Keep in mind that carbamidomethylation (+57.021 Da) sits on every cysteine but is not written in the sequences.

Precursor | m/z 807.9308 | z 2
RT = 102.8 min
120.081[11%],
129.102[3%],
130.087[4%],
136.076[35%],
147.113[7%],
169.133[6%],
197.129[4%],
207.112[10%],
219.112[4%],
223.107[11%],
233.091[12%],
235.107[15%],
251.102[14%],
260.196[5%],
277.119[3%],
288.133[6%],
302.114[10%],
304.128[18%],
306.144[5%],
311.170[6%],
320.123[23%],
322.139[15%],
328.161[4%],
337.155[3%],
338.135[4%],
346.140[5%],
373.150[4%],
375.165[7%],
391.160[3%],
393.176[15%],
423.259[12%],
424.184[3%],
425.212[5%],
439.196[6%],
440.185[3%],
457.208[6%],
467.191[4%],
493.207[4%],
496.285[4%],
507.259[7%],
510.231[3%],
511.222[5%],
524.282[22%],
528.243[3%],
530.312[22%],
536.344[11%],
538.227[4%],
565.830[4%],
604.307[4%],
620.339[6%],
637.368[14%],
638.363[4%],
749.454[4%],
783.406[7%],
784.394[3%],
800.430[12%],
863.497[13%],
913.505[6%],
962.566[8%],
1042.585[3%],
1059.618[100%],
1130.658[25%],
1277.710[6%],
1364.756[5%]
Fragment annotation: y1+ +K at 147.113, y2+ +I at 260.196, y3+ +Y at 423.259, y4+ +I at 536.344, y6+ +NV at 749.454, y7+ +N at 863.497, y8+ +V at 962.566, y9+ +P at 1059.618, y9++ at 530.312, y10+ +A at 1130.658, y10++ at 565.830, y12+ +SF at 1364.756, b2+ +YS at 251.102, b3+ +S at 338.135, y1-H2O+ at 129.102, y1-NH3+ at 130.087, y9-NH3+ at 1042.585, b2-H2O+ at 233.091, b3-H2O+ at 320.123, b4-H2O+ at 467.191, b5-H2O+ at 538.227, a2+ at 223.107, internal-PV-CO at 169.133, internal-PV at 197.129, internal-SF-CO at 207.112, internal-FA at 219.112, internal-SF at 235.107, internal-SFA-H2O at 288.133, internal-SSF-H2O at 304.128, internal-SFA at 306.144, internal-PVN at 311.170, internal-SSF at 322.139, internal-VNN at 328.161, internal-SSFA at 393.176, internal-PVNN at 425.212, internal-PVNNV at 524.282, internal-PVNNVI at 637.368, immonium F at 120.081, immonium Y at 136.076
Best hit: YSSFAPVNNVIYIK
How sure: 0.99
Molecular formula: C77H115N17O21
Theoretical neutral mass: 1613.8453 Da
Precursor error: +1.1 ppm
Explained intensity: 80%
Bonds covered: 11 of 13
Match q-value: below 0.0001
Protein's organism: Bacillus atrophaeus
Observed mass: 1613.847 Da
Order not shown by the fragments: Y1-S2, N9-V10

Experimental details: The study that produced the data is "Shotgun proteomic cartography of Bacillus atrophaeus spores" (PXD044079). Origin (species): Bacillus atrophaeus ATCC 9372. Experimental condition: strain: ATCC 9372; material: spores; extract: SDS-PAGE single band, trypsin digest. Protein digestion was performed with trypsin. MS instrument: Q Exactive HF.